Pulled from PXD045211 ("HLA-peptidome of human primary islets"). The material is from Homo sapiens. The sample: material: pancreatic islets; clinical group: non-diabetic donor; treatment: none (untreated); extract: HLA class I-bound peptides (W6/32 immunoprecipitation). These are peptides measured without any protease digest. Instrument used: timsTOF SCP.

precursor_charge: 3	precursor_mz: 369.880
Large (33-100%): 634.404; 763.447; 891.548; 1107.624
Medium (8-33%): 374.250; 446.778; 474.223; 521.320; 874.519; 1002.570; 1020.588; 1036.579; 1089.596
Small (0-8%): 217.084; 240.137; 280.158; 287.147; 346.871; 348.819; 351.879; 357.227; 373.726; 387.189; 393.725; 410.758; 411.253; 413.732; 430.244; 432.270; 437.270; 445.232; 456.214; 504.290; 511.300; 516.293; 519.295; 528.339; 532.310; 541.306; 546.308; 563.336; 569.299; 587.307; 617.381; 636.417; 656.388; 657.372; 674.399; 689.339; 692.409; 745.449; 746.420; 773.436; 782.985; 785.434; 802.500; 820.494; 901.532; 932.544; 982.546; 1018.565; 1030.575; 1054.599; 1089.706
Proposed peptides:
1) SEKELFRKA	99%
Modified residues: none
Elemental formula: C49H82N14O15
Monoisotopic mass: 1106.6084 Da
Explained intensity: 73%
Organism: Homo sapiens
Precursor neutral mass: 1106.618 Da
Ions assigned: 217.08 -> b2, 357.23 -> y3-17, 374.25 -> y3, 387.19 -> int. EKE, 432.27 -> int. FRK, 437.27 -> y7-18^2, 456.21 -> b4-18, 474.22 -> b4, 504.29 -> y4-17, 521.32 -> y4, 546.31 -> int. ELFR, 569.30 -> b5-18, 587.31 -> b5, 617.38 -> y5-17, 634.40 -> y5, 745.45 -> y6-18, 746.42 -> y6-17, 763.45 -> y6, 874.52 -> y7-17, 891.55 -> y7, 1002.57 -> y8-18, 1018.57 -> b8, 1020.59 -> y8, 1107.62 -> p